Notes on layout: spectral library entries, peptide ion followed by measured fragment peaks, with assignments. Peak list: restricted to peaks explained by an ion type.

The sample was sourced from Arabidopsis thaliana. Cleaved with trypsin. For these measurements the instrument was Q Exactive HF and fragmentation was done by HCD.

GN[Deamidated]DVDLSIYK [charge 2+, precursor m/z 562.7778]
129.102 38 y1-H2O
130.087 10 y1-NH3
136.076 29 immonium Y
147.113 30 y1
173.056 62 b2
173.130 3 internal-LS-CO
187.108 15 internal-DV-CO
201.123 6 internal-LS
203.065 4 internal-N[Deamidated]D-CO
215.102 5 internal-DV
229.118 3 internal-DL
231.061 31 internal-N[Deamidated]D
270.072 17 b3-H2O
271.055 4 b3-NH3
288.083 92 b3
292.167 3 y2-H2O
298.141 6 internal-DLS-H2O
310.176 71 y2
316.149 7 internal-DLS
330.130 3 internal-N[Deamidated]DV
359.157 37 a4
387.148 5 b4
423.259 12 y3
510.293 39 y4
623.378 41 y5
738.403 100 y6
837.477 62 y7
952.504 22 y8
Chance of being right: 0.95